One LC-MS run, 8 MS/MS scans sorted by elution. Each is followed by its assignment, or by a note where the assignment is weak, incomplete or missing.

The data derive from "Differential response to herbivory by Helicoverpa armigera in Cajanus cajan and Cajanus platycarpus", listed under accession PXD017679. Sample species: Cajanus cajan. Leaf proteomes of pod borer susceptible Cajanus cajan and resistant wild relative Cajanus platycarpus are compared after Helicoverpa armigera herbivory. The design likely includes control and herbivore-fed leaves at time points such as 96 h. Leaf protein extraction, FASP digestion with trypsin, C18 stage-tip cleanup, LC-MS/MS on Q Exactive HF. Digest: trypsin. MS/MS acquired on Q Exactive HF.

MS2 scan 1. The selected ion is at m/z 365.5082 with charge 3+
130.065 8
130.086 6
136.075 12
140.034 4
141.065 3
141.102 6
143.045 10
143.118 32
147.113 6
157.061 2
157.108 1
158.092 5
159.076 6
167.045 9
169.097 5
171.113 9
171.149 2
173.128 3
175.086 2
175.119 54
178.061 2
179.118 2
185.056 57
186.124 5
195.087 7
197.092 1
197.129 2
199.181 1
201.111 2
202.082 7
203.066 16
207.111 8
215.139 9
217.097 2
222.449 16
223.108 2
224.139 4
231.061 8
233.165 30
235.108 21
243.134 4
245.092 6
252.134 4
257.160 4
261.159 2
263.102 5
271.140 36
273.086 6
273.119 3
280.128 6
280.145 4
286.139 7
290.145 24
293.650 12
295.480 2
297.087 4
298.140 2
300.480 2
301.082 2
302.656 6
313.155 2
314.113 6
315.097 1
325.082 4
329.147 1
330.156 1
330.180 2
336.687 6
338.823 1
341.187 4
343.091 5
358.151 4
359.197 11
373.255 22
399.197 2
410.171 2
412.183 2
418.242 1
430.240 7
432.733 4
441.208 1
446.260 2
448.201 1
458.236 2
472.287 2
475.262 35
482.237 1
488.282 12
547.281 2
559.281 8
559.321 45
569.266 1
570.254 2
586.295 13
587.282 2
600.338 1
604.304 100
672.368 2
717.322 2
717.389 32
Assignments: y1 +R = 175.12, y2 +D = 290.15, y3 +K(cam) = 475.26, y4 +E = 604.30, y4^2 = 302.66, y5 +I = 717.39, y5^2 = 359.20, y6^2 +F = 432.73, b2 +DD = 231.06, y1-H2O = 157.11, y1-NH3 = 158.09, y2-NH3 = 273.12, y3-NH3 = 458.24, y4-H2O = 586.30, y4-NH3 = 587.28, y4-H2O^2 = 293.65, a2 = 203.07
Sequence: DDFIEK(cam)DR
Estimated confidence: 0.75

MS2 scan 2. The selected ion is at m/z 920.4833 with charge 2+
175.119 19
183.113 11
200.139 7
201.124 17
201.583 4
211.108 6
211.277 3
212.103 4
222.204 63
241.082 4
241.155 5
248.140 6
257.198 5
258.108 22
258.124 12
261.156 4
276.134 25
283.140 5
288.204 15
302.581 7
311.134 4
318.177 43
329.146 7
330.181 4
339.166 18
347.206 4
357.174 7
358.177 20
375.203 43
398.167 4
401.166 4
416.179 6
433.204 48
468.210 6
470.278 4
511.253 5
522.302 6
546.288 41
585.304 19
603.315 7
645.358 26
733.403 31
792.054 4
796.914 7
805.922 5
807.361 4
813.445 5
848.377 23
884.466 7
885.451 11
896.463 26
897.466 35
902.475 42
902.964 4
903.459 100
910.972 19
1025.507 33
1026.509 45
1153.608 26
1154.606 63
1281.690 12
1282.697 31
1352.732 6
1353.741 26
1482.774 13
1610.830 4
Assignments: y1 +R = 175.12, y2 +I = 288.20, y4 +SF = 522.30, y6 +PN = 733.40, y7 +Y = 896.46, y8 +E = 1025.51, y9 +K = 1153.61, y10 +K = 1281.69, y11 +A = 1352.73, b3 +EVQ = 357.17, b7 = 813.45, y13-NH3^2 = 796.91, b2-H2O = 211.11, b3-H2O = 339.17, b4-H2O = 468.21, a2 = 201.12, prec-NH3^2 = 910.97, internal-QEA-H2O = 311.13, internal-QEA = 329.15, y7 iso1 = 897.47, y8 iso1 = 1026.51, y9 iso1 = 1154.61, y10 iso1 = 1282.70, y11 iso1 = 1353.74
Sequence: EVQEAKKEYPNSFIR with an M+2 precursor
Estimated confidence: 0.99
Calculated mass: 1836.9370 Da | Share of listed intensity explained: 41% | Protein's organism: Cajanus cajan | Residues whose order the peaks leave open: E1-Q3, P10-N11, S12-F13

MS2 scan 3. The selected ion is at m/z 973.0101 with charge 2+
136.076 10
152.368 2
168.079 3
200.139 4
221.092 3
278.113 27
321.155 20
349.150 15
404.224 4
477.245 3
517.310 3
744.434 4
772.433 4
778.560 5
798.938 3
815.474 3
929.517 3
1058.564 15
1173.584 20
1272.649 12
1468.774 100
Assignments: y4 = 404.22, y5 +I = 517.31, y8 +GGI = 744.43, y9 +A = 815.47, y10 +N = 929.52, y11 +Q(deam) = 1058.56, y12 +D = 1173.58, y13 +V = 1272.65, y15 +PV = 1468.77, y16^2 +K = 798.94, b2 +YG = 221.09, b3 +G = 278.11, b4 +A = 349.15, b5 +K = 477.25, b8 +PVV = 772.43, a4 = 321.16, internal-AK = 200.14, imm(Y) = 136.08
Sequence: YGGAKPVVDQ(deam)NAGGIITAGR
Estimated confidence: 0.90
Also possible: YGGAKPVVDQN(deam)AGGIITAGR (confidence 0.10)
Calculated mass: 1944.0065 Da | Share of listed intensity explained: 96% | Protein's organism: Cajanus cajan | Residues whose order the peaks leave open: Y1-G2, P6-V7, G13-I15, T17-R20

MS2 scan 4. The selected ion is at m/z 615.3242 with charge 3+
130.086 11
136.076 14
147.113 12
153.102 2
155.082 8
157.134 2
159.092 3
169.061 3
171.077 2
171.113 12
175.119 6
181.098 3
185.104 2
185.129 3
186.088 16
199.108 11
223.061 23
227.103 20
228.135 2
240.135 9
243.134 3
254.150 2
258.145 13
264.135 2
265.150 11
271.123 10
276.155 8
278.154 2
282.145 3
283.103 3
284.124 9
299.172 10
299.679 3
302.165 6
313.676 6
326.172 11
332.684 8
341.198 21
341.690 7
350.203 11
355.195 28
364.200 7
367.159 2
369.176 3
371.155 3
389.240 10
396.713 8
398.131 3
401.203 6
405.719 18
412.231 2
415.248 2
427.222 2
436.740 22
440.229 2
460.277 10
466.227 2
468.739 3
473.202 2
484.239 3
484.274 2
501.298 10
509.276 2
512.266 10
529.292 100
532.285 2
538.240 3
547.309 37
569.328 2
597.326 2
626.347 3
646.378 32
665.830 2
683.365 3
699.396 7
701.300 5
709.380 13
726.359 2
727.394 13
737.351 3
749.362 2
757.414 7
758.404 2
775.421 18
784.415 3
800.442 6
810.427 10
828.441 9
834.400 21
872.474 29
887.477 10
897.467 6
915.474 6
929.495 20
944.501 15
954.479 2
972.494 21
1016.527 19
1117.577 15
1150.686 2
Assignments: y1 +K = 147.11, y2 +E = 276.16, y3 +L = 389.24, y4 +A = 460.28, y5 +S = 547.31, y6 +V = 646.38, y7 +E = 775.42, y8 +P = 872.47, y8^2 = 436.74, y9 +G = 929.50, y10 +S = 1016.53, y11 +T = 1117.58, b2 +MR(me) = 302.17, b3 +I = 415.25, b4 +N = 529.29, b4^2 = 265.15, b5 +P = 626.35, b5^2 = 313.68, b6 +T = 727.39, b6^2 = 364.20, b7 +T = 828.44, b8 +S = 915.47, b9 +G = 972.49, y1-NH3 = 130.09, y2-H2O = 258.15, y7-H2O = 757.41, b4-NH3 = 512.27, b6-H2O = 709.38, b6-H2O^2 = 355.20, b7-H2O = 810.43, b7-H2O^2 = 405.72, b8-H2O = 897.47, b9-H2O = 954.48, a4 = 501.30, a6 = 699.40, a7 = 800.44, a8 = 887.48, a9 = 944.50, internal-GP = 155.08, internal-AL-CO = 157.13, internal-PT-CO = 171.11, internal-PT-H2O = 181.10, internal-AL = 185.13, internal-PT = 199.11, internal-PE = 227.10, internal-IN = 228.14, internal-LE = 243.13, internal-GPE = 284.12, internal-PEV = 326.17, internal-SGPE = 371.16, internal-SALE = 401.20, internal-PEVSA = 484.24, internal-PEVSAL = 597.33
Sequence: MR(me)INPTTSGPEVSALEK
Estimated confidence: 0.85
Calculated mass: 1842.9509 Da | Share of listed intensity explained: 73% | Residues whose order the peaks leave open: M1-R2

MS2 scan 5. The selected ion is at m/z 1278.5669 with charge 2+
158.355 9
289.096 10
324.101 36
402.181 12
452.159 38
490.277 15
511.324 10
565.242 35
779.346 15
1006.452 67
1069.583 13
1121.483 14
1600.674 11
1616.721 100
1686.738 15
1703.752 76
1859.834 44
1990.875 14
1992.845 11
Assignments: y4 = 490.28, y8 = 1006.45, y9 +D = 1121.48, y14 = 1616.72, y15 +S = 1703.75, y17 +GV = 1859.83, y18 +M = 1990.88, b2 +YC(cam) = 324.10, b3 +Q = 452.16, b4 +L = 565.24, y15-NH3 = 1686.74, internal-C(cam)Q = 289.10, internal-C(cam)QL = 402.18
Sequence: YC(cam)QLMGVSPGNNLDC(cam)NNQRPFA with an M+1 precursor
Estimated confidence: 0.90
Calculated mass: 2554.1151 Da | Share of listed intensity explained: 87% | Protein's organism: Cajanus cajan | Residues whose order the peaks leave open: Y1-C2, G6-V7, P9-L13, C15-Q18, R19-A22

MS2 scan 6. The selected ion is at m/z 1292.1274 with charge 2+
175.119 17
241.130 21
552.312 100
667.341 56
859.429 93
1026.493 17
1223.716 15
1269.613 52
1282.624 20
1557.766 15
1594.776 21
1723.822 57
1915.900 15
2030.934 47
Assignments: y1 +R = 175.12, y4 +YTI = 552.31, y5 +D = 667.34, y8 +FPD = 1026.49, y14 = 1594.78, y15 +E = 1723.82, b7 = 859.43, b17 = 1915.90, b18 +D = 2030.93, b2-NH3 = 241.13, prec-H2O^2 = 1282.62
Sequence: TRPLFEDEGPSVVEFPDDYTIR with an M+1 precursor
Estimated confidence: 0.90
Calculated mass: 2581.2336 Da | Share of listed intensity explained: 85% | Protein's organism: Cajanus cajan | Residues whose order the peaks leave open: T1-D7, G9-E14, F15-D17, Y19-I21

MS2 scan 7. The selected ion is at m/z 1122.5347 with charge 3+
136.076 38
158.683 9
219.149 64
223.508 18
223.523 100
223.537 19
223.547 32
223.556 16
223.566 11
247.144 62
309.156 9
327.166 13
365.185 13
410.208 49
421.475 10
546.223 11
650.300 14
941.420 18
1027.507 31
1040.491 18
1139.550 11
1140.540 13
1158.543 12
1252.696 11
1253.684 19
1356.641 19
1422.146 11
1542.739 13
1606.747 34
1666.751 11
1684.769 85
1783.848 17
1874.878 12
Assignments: y6 = 650.30, y8 +YQ = 941.42, y9 +V = 1040.49, y10 +V = 1139.55, y15 = 1684.77, y16 +V = 1783.85, y25^2 = 1356.64, y26^2 +M = 1422.15, b2 +FV = 247.14, b3 +Y = 410.21, y15-H2O = 1666.75, a2 = 219.15, imm(Y) = 136.08
Sequence: FVYLMGADDVN(deam)LDKVPDDAFVVYQGHHGDK
Estimated confidence: 0.80
Also possible: FVYLMGADDVNLDKVPDDAFVVYQGHHGDK with an M+1 precursor (confidence 0.10)
Protein's organism: Cajanus cajan

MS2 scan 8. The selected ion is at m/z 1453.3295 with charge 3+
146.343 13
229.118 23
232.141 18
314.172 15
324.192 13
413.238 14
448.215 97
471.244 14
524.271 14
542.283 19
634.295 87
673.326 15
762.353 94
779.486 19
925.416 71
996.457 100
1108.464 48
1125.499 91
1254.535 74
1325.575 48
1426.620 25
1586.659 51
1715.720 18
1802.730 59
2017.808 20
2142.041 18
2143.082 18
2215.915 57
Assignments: y2 +GR = 232.14, y4 +SE = 448.22, y5 +W = 634.30, y6 +Q = 762.35, y7 +Y = 925.42, y8 +A = 996.46, y9 +E = 1125.50, y10 +E = 1254.54, y11 +A = 1325.58, y12 +T = 1426.62, y13 +C(cam) = 1586.66, y15 +SE = 1802.73, y17 +SQ = 2017.81, y19 +PT = 2215.92, y19^2 = 1108.46, b2 +EV = 229.12, b4 +IE = 471.24, b5 +A = 542.28, b6 +M = 673.33, b20 = 2142.04, b3-H2O = 324.19, b5-H2O = 524.27, internal-IEA = 314.17, internal-VIEA = 413.24
Sequence: EVIEAMASNNDKPLIMALSNPTSQSEC(cam)TAEEAYQWSEGR with an M+1 precursor
Estimated confidence: 0.98
Calculated mass: 4355.9621 Da | Share of listed intensity explained: 94% | Protein's organism: Cajanus cajan | Residues whose order the peaks leave open: E1-V2, I3-E4, A7-N20, P21-T22, S23-Q24, S25-E26, S36-E37, G38-R39